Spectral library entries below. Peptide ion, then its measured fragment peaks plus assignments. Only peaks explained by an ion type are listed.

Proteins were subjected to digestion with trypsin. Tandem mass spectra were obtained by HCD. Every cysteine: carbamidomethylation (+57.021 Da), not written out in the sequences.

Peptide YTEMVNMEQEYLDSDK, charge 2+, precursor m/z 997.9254
214.12|0.08 [VN internal]
231.10|0.21 [TE internal]
233.10|0.09 [EM-CO internal]
237.12|0.31 [a2]
247.11|0.60 [b2-H2O]
258.11|0.04 [EQ internal]
261.09|0.19 [EM internal]
262.14|0.10 [y2]
265.12|0.34 [b2]
345.16|0.06 [MVN internal]
349.17|0.26 [y3]
360.16|0.04 [EMV internal]
362.14|0.22 [TEM internal]
376.15|0.59 [b3-H2O]
394.16|0.74 [b3]
461.21|0.12 [TEMV internal]
464.20|0.32 [y4]
503.20|0.05 [NMEQ internal]
507.19|0.06 [b4-H2O]
525.20|0.20 [b4]
559.28|0.04 [y5-H2O]
577.28|0.38 [y5]
606.27|0.09 [b5-H2O]
624.27|0.05 [b5]
720.30|0.05 [b6-H2O]
721.28|0.06 [b6-NH3]
740.35|0.41 [y6]
851.37|0.07 [y7-H2O]
852.36|0.08 [y7-NH3]
869.39|0.28 [y7]
979.45|0.08 [y8-H2O]
980.42|0.24 [y8-NH3]
1108.47|0.11 [y9-H2O]
1126.49|0.47 [y9]
1257.53|0.38 [y10]
1354.56|0.16 [y11-NH3]
1371.58|1.00 [y11]
1470.65|0.40 [y12]
1601.68|0.20 [y13]
1712.72|0.06 [y14-H2O]
1730.73|0.09 [y14]
Confidence: almost certain

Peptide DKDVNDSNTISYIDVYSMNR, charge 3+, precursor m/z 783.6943
175.12|0.16 [y1]
187.14|0.04 [TI-CO internal]
201.12|0.09 [IS internal]
215.14|0.04 [TI internal]
226.12|0.07 [b2-H2O]
229.12|0.07 [ID internal]
244.13|0.04 [b2]
249.16|0.10 [YI-CO internal]
277.15|0.05 [YI internal]
289.16|0.04 [y2]
392.18|0.05 [YID internal]
420.20|0.07 [y3]
458.23|0.06 [b4]
479.22|0.07 [SYID internal]
486.21|0.08 [b9-H2O^2+]
495.21|0.17 [b9^2+]
507.23|0.35 [y4]
555.24|0.05 [b5-NH3]
572.27|0.04 [b5]
595.26|0.06 [b11^2+]
668.30|0.04 [b12-NH3^2+]
670.30|0.69 [y5]
687.30|0.10 [b6]
756.31|0.05 [b7-H2O]
769.37|0.49 [y6]
884.40|1.00 [y7]
888.39|0.10 [b8]
937.42|0.07 [y16-H2O^2+]
946.42|0.07 [y16^2+]
971.40|0.22 [b9-H2O]
989.41|0.18 [b9]
997.48|0.35 [y8]
1102.50|0.12 [b10]
1160.54|0.23 [y9]
1171.52|0.17 [b11-H2O]
1189.53|0.08 [b11]
1247.57|0.53 [y10]
1334.61|0.06 [b12-H2O]
1335.58|0.05 [b12-NH3]
1352.60|0.07 [b12]
1360.66|0.05 [y11]
1580.71|0.04 [b14]
Confidence: almost certain

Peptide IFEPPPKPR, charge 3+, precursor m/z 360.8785
120.08|0.65 [Imm-F]
175.12|0.16 [y1]
195.11|0.06 [PP internal]
233.16|0.11 [a2]
249.12|0.27 [FE-CO internal]
255.14|0.05 [y2-NH3]
272.17|0.07 [y2]
277.12|0.09 [FE internal]
297.69|0.57 [y5^2+]
346.22|1.00 [y6^2+]
401.73|0.11 [y7-H2O^2+]
497.32|0.45 [y4]
594.37|0.46 [y5]
691.43|0.44 [y6]
Confidence: almost certain